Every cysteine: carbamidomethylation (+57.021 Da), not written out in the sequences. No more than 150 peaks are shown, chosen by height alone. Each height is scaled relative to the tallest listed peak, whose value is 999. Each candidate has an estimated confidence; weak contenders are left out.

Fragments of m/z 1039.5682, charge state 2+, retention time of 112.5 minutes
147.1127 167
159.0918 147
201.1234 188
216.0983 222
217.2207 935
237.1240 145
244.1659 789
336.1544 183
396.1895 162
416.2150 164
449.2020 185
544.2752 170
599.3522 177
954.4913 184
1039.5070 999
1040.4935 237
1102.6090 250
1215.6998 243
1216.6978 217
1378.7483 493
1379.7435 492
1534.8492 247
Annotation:
m/z 147.1127: y1 +K
m/z 244.1659: y2 +P
m/z 599.3522: y5 +NQI
m/z 1102.6090: y9
m/z 1215.6998: y10 +L
m/z 1378.7483: y11 +Y
m/z 1534.8492: y13 +GV
m/z 201.1234: b2 +VT
m/z 416.2150: b4 +SQ
m/z 544.2752: b5 +Q
m/z 216.0983: int. SQ
m/z 1216.6978: y10 iso1
m/z 1379.7435: y11 iso1
ID: VTSQQGVYLYNLINQIPK (prob. 99%)
Mods: none
Formula: C95H152N24O28
Calculated monoisotopic mass: 2077.1208 Da
Explained intensity: 55%
Bond coverage: 9 of 17
From protein: ABC transporter substrate-binding protein/permease (IGS65_006610, A0AAX1K1S9)
Organism: Streptococcus mutans
Neutral mass: 2077.122 Da
Order not fixed by the main ion series: V1-T2, S3-Q4, G6-V7, Y10-I13, N14-I16

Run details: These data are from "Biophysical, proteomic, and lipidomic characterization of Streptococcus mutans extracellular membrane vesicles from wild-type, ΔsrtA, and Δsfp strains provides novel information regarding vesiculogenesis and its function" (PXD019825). The specimen is from Streptococcus mutans serotype C. Experimental condition: material: cytoplasmic membrane; medium: Terleckyj defined medium; genotype: sfp deletion. The proteins were cleaved with trypsin. Instrument used: Q Exactive HF.